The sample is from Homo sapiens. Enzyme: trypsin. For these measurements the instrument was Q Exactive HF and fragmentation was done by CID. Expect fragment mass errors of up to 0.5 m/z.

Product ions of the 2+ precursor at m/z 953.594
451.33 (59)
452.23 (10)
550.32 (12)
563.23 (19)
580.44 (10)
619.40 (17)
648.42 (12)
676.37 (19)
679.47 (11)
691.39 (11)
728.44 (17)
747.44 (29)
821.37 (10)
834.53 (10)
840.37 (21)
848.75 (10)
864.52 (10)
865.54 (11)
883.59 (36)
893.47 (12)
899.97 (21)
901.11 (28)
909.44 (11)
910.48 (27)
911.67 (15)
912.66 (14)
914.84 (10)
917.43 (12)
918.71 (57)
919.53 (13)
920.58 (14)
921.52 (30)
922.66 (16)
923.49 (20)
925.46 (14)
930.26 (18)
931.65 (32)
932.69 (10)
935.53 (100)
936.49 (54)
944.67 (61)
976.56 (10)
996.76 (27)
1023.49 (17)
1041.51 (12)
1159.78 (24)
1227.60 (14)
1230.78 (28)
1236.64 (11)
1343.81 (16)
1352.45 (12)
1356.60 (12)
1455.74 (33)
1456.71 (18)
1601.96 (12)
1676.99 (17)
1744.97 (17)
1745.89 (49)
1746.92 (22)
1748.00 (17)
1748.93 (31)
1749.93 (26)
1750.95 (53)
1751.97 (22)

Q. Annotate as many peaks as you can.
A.
| m/z | ion |
|---|---|
| 451.33 | y1+ |
| 883.59 | y2+ |
| 996.76 | y3+ |
| 1159.78 | y4+ |
| 580.44 | y4++ |
| 1230.78 | y5+ |
| 1343.81 | y6+ |
| 563.23 | b2+ |
| 676.37 | b3+ |
| 747.44 | b4+ |
| 910.48 | b5+ |
| 1023.49 | b6+ |
| 1455.74 | b7+ |
| 865.54 | y2-H2O+ |
| 648.42 | a3+ |
| 944.67 | p-H2O++ |
| 452.23 | y1+ 13C |
| 911.67 | b5+ 13C |
| 1456.71 | b7+ 13C |

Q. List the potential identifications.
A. (tmtpro)-EELAYLK(tmtpro)K(tmtpro) [0.99]

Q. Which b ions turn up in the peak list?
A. b2, b3, b4, b5, b6 and b7.

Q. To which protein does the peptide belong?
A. Keratin, type I cytoskeletal 14 (KRT14, P02533), residues 244 to 251; number of other genes with the same peptide: 5.

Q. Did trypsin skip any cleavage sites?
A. 1, located after K7.